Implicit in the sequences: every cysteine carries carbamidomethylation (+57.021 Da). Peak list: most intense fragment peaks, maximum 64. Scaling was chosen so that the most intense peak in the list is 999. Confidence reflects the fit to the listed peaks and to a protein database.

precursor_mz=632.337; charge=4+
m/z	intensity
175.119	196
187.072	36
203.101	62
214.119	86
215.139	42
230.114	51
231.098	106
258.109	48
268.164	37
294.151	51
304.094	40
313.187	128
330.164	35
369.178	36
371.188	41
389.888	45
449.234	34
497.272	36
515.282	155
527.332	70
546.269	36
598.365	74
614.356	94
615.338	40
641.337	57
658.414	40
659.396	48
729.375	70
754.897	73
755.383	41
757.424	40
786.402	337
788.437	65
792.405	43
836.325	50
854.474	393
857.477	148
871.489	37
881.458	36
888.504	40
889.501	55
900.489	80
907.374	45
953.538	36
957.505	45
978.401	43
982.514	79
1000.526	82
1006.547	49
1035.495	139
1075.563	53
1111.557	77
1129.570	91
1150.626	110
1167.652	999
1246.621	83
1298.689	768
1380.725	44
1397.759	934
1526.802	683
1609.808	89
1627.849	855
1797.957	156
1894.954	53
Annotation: 175.119 y1; 203.101 internal TE-CO; 215.139 internal LT; 231.098 internal TE; 330.164 internal TEV; 389.888 y10^3; 449.234 y3; 497.272 b5-H2O; 515.282 b5; 614.356 b6; 641.337 y11-NH3^2; 729.375 b7; 754.897 y13-H2O^2; 786.402 b8; 857.477 y7; 982.514 b10-H2O; 1000.526 b10; 1111.557 b11-H2O; 1129.570 b11; 1150.626 y10-NH3; 1167.652 y10; 1298.689 y11; 1380.725 y12-NH3; 1397.759 y12; 1526.802 y13; 1627.849 y14; 1797.957 y16
Best hit: KAESVVDGLTEVMPGRPTPLHHR, probability 0.99
Bonds covered: 12 of 22; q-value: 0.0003; Protein's organism: Streptomyces rimosus; Observed mass: 2525.319 Da; Residues whose order the peaks leave open: K1-V5, P14-R16, P17-L20

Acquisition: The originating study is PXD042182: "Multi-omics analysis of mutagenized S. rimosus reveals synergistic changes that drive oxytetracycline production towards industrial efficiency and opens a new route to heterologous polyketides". Species sampled: Streptomyces rimosus subsp. rimosus. Conditions of this sample: material: cells. The protein sample was treated with trypsin for digestion. Instrument used: Q Exactive HF. Peaks come from MaxQuant's processed lists, in which most multiply charged fragments are given as 1+.